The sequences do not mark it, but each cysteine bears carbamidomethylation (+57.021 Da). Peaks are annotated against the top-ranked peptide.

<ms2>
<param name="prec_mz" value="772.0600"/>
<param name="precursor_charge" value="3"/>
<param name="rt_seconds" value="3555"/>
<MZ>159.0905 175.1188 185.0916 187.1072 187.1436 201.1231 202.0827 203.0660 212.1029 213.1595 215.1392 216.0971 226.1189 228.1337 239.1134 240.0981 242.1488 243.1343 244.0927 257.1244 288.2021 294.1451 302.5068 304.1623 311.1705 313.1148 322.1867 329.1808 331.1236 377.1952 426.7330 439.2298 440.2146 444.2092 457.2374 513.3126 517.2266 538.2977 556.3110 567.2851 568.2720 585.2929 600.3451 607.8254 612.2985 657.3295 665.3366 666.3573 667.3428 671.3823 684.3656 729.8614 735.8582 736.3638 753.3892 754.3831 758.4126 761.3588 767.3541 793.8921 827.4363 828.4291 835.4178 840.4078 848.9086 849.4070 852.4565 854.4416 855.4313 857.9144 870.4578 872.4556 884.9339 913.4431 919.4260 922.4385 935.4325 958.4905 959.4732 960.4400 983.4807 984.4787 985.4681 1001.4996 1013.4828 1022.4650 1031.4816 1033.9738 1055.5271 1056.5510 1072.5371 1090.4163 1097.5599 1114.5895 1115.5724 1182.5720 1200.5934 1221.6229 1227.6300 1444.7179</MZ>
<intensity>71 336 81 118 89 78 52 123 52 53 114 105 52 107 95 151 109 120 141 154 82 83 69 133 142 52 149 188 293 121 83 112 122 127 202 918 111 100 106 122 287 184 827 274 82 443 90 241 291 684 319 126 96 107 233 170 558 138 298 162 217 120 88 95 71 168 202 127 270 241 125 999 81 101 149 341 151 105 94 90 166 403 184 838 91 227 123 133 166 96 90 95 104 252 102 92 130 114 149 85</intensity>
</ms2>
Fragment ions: 175.1188 -> y1, 288.2021 -> y2, 513.3126 -> y4, 600.3451 -> y5, 671.3823 -> y6, 758.4126 -> y7, 872.4556 -> y8, 1001.4996 -> y9, 1114.5895 -> y10, 216.0971 -> b2, 329.1808 -> b3, 457.2374 -> b4, 585.2929 -> b5, 684.3656 -> b6, 870.4578 -> b8, 1200.5934 -> b11, 854.4416 -> y8-H2O, 855.4313 -> y8-NH3, 983.4807 -> y9-H2O, 984.4787 -> y9-NH3, 1097.5599 -> y10-NH3, 311.1705 -> b3-H2O, 439.2298 -> b4-H2O, 440.2146 -> b4-NH3, 567.2851 -> b5-H2O, 568.2720 -> b5-NH3, 666.3573 -> b6-H2O, 667.3428 -> b6-NH3, 753.3892 -> b7-H2O, 852.4565 -> b8-H2O, 1182.5720 -> b11-H2O, 185.0916 -> int(SP), 187.1072 -> int(VS), 201.1231 -> int(SI), 202.0827 -> int(NS), 203.0660 -> int(SD), 215.1392 -> int(LE-CO), 226.1189 -> int(PQ), 228.1337 -> int(QV), 242.1488 -> int(IQ), 243.1343 -> int(LE), 244.0927 -> int(DQ), 257.1244 -> int(QQ), 313.1148 -> int(SDQ-H2O), 331.1236 -> int(SDQ), 444.2092 -> int(SDQL)
Likeliest peptide: QSIQQVSVSDQLENSASPQLR
Confidence in the match: almost certain, 99%
Precursor mass error: +0.9 ppm
Intensity explained: 61%
Bonds covered: 15 of 20
Observed mass: 2313.158 Da
Order not fixed by the main ion series: Q1-S2, S7-V8, S9-Q11, P18-Q19

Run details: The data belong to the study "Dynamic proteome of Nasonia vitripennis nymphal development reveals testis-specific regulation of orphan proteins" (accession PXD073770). Organism(s): Nasonia vitripennis. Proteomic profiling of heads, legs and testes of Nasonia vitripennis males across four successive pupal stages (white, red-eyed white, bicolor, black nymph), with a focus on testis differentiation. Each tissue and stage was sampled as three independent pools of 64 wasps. The protein sample was treated with trypsin for digestion. Source instrument: Q Exactive HF.